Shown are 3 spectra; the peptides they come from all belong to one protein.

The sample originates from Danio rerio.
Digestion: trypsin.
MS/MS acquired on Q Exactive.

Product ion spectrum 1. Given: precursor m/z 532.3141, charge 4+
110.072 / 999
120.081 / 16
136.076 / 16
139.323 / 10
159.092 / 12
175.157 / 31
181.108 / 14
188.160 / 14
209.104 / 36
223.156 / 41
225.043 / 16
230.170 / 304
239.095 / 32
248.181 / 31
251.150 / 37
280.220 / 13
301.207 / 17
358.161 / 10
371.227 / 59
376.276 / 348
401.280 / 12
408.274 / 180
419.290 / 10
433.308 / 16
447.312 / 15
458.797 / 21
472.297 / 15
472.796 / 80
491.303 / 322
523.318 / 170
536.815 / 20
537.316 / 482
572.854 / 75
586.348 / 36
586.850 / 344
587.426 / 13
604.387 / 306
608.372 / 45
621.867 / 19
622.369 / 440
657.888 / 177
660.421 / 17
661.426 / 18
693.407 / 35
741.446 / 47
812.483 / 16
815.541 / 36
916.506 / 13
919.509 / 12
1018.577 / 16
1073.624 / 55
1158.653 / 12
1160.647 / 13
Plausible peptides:
  (tmt)-K(tmt)LDEEVAAAHLDK(tmt) (almost certain, 99%)
Fragment assignments: 110.072 = H immonium; 181.108 = int AH-28; 209.104 = int AH; 223.156 = int HL-28; 230.170 = intact tag; 251.150 = int HL; 358.161 = int LDE; 371.227 = y(4)^2; 376.276 = y(1); 408.274 = b(3)^2; 472.796 = b(4)^2; 491.303 = y(2); 537.316 = b(5)^2; 586.850 = b(6)^2; 587.426 = b(1); 604.387 = y(3); 622.369 = b(7)^2; 657.888 = b(8)^2; 693.407 = b(9)^2; 741.446 = y(4); 812.483 = y(5); 815.541 = b(3); 1073.624 = b(5)

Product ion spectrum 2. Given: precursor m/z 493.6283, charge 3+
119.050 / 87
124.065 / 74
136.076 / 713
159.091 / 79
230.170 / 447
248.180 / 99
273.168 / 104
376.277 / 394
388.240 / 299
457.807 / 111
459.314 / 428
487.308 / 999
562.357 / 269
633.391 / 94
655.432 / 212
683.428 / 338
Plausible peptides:
  (tmt)-TGVPVYAWK(tmt) (almost certain, 99%)
Fragment assignments: 136.076 = Y immonium; 159.091 = W immonium; 230.170 = intact tag; 273.168 = y(2)-17^2; 376.277 = y(1); 388.240 = b(2); 459.314 = a(3); 487.308 = b(3); 562.357 = y(2); 633.391 = y(3); 655.432 = a(5); 683.428 = b(5)

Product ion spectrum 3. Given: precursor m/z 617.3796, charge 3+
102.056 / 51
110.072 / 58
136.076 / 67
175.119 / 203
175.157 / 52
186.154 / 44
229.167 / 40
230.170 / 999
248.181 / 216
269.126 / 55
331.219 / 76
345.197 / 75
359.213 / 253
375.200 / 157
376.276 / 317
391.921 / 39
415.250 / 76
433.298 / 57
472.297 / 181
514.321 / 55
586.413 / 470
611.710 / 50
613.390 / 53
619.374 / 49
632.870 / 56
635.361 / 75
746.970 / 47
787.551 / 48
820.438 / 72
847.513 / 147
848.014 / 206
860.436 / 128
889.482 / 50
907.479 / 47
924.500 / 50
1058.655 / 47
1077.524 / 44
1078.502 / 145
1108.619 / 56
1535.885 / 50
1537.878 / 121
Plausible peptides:
  (tmt)-ELYGQSK(tmt)PLK(tmt) (almost certain, 99%)
Fragment assignments: 102.056 = E immonium; 136.076 = Y immonium; 230.170 = intact tag; 331.219 = a(1); 359.213 = b(1); 376.276 = y(1); 472.297 = b(2); 586.413 = y(3); 611.710 = precursor-17^3; 632.870 = b(7)^2; 635.361 = b(3); 820.438 = b(5); 907.479 = b(6)

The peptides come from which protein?
adenosylhomocysteinase (ahcy, Q803T5).

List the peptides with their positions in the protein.
ELYGQSKPLK (37-46), TGVPVYAWK (95-103), KLDEEVAAAHLDK (390-402).

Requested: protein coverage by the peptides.
Residue count: 32 covered of 433 total (7%).